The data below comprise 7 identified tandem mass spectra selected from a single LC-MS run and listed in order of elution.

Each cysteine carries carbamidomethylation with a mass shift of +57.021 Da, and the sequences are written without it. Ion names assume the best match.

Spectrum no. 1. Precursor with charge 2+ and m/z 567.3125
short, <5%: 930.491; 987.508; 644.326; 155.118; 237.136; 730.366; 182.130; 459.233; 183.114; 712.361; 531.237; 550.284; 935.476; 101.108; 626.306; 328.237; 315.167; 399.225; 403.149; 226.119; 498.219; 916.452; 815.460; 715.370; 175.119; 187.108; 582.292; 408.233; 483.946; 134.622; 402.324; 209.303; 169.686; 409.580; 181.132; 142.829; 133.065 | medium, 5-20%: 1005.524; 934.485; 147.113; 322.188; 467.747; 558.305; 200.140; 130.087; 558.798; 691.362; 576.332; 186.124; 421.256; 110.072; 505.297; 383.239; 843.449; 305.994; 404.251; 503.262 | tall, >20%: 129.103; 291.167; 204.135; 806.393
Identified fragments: a1 (101.11), y1-H2O (129.10), y1-NH3 (130.09), y1 (147.11), b2-H2O (182.13), b2-NH3 (183.11), y2-H2O (186.12), y2-NH3 (187.11), b2 (200.14), y2 (204.14), y3 (291.17), b6^2+ (315.17), b3 (328.24), internal-DDAT (403.15), y4 (404.25), y9-NH3^2+ (459.23), y9^2+ (467.75), y10^2+ (503.26), y5 (505.30), prec-H2O^2+ (558.31), prec-NH3^2+ (558.80), y6 (576.33), y7 (691.36), b7-H2O (712.36), b7 (730.37), y8 (806.39), a8 (815.46), b8 (843.45), b9 (930.49), y9 (934.49), b10 (987.51), y10 (1005.52)
Ranking:
1. KAKDDATLSGK	99%
Molecular formula: C47H84N14O18
Backbone bonds with an ion: 10 of 10
Protein match: 28 kDa heat- and acid-stable phosphoprotein (PDAP1, Q13442)
Taxon: Homo sapiens

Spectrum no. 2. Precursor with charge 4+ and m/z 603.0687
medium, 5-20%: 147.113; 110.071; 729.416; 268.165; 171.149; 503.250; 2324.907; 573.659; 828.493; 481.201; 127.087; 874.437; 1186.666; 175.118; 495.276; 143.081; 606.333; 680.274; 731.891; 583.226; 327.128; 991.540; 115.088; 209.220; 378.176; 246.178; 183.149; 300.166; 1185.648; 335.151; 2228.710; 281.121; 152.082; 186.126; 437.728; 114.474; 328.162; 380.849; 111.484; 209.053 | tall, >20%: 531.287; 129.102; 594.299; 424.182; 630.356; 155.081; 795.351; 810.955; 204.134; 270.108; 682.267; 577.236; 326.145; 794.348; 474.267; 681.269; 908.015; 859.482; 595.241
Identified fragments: Imm-H (110.07), y1-H2O (129.10), y1 (147.11), y2 (204.13), internal-PGD (270.11), b5 (326.15), internal-GPGD (327.13), internal-PGPGD (424.18), y6 (474.27), y7 (531.29), b8-H2O (577.24), b8 (595.24), y8 (630.36), y17^2+ (810.96), y10 (828.49), y18^2+ (859.48), y19^2+ (908.02)
Ranking:
1. GGGPGPGDPPPSETHKLVVVGGGGVGK	90%
Molecular formula: C105H169N31O34
Backbone bonds with an ion: 10 of 26
Protein match: Ras-related protein R-Ras (RRAS, P10301)
Taxon: Homo sapiens

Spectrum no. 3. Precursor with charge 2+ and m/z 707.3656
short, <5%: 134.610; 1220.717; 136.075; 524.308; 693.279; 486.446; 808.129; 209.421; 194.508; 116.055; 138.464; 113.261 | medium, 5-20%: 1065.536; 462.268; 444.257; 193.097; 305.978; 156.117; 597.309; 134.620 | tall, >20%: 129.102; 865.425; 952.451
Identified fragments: y1-H2O (129.10), Imm-Y (136.08), a2 (193.10), b4-H2O (444.26), b4 (462.27), y4 (524.31), y10^2+ (597.31), y7 (865.43), y8 (952.45), y9 (1065.54)
Ranking:
1. GYKLSPEDYTLK	90%
Molecular formula: C65H100N14O21
Backbone bonds with an ion: 5 of 11
Protein match: Cathepsin D (CTSD, P07339)
Taxon: Homo sapiens

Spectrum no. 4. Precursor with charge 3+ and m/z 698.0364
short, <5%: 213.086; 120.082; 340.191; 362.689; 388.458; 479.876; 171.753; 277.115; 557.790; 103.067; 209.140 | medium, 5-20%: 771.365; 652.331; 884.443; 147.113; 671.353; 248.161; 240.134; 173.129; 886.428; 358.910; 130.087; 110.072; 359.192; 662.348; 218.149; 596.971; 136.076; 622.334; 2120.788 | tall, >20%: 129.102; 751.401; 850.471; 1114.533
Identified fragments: Imm-F (120.08), y1-H2O (129.10), y1-NH3 (130.09), y1 (147.11), y2 (248.16), y3-NH3 (359.19), y5 (652.33), b12-H2O^2+ (662.35), b12^2+ (671.35), y6 (751.40), b7 (771.37), y7 (850.47), b8 (884.44), b10 (1114.53)
Ranking:
1. LDEREAGITEKVVFEQTK	90%
Molecular formula: C91H150N24O32
Backbone bonds with an ion: 8 of 17
Protein match: Triosephosphate isomerase (TPI1, P60174)
Taxon: Homo sapiens

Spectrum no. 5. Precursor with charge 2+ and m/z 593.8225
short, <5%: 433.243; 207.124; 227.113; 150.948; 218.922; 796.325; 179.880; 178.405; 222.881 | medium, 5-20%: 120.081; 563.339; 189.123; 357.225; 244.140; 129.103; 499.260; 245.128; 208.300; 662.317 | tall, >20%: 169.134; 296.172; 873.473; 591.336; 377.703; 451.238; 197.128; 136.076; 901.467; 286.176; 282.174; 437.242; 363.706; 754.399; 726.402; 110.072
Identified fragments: Imm-H (110.07), Imm-F (120.08), Imm-Y (136.08), internal-PV-CO (169.13), y2 (189.12), internal-PV (197.13), b2-NH3 (227.11), b2 (244.14), internal-FP (245.13), y3 (286.18), b5^2+ (296.17), b3 (357.23), b6^2+ (377.70), y4 (433.24), b7^2+ (451.24), a5 (563.34), b5 (591.34), a6 (726.40), b6 (754.40), a7 (873.47), b7 (901.47)
Ranking:
1. SRLPHYFPVA	99%
Molecular formula: C57H83N15O13
Backbone bonds with an ion: 6 of 9
Protein match: ADP-ribose glycohydrolase MACROD1 (MACROD1, Q9BQ69)
Taxon: Homo sapiens

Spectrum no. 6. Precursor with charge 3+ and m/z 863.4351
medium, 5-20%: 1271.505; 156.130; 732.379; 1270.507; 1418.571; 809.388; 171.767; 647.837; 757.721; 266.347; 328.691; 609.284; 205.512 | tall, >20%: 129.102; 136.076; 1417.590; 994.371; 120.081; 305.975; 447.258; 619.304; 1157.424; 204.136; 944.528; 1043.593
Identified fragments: Imm-F (120.08), y1-H2O (129.10), Imm-Y (136.08), y2 (204.14), y5 (447.26), y7 (619.30), y8 (732.38), y10 (944.53), b8 (994.37), y11 (1043.59), b9 (1157.42), b10 (1270.51), b10 isotope (1271.51), b11 (1417.59)
Ranking:
1. (ac)-GTRDDEYDYLFKVVLIGDSGVGK	90%
Molecular formula: C116H178N28O39
Backbone bonds with an ion: 10 of 22

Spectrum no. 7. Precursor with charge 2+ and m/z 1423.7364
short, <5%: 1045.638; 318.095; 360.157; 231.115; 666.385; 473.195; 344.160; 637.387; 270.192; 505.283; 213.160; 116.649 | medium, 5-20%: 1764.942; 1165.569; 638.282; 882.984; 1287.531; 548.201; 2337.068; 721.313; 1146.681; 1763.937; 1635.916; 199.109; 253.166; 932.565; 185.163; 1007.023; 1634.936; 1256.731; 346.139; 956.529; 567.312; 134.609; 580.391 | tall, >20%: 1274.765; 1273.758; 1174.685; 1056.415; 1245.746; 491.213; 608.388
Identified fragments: b2-NH3 (253.17), b2 (270.19), internal-SDD (318.10), internal-PTYE (491.21), internal-PLNLE (567.31), a6 (580.39), b6 (608.39), internal-PTYEF (638.28), b9 (932.57), b10 (1045.64), b11 (1174.69), b12-NH3 (1256.73), b12 (1273.76), b12 isotope (1274.77), b15 (1634.94), b16 (1763.94)
Ranking:
1. IRLGPAPLNLEVPTYEFTSDDMVIVG	90%
Molecular formula: C129H204N30O40S
Backbone bonds with an ion: 8 of 25
Protein match: Cytochrome b-c1 complex subunit Rieske, mitochondrial (UQCRFS1, P47985)
Taxon: Homo sapiens

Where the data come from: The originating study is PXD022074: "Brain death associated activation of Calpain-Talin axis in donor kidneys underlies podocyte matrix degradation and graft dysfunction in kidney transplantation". Sample organism: Homo sapiens. Sample details: run type: fraction series; material: kidney cortex biopsy, pooled; fraction: gel slice 19. The enzyme used for digestion was trypsin. Measured on Q Exactive HF.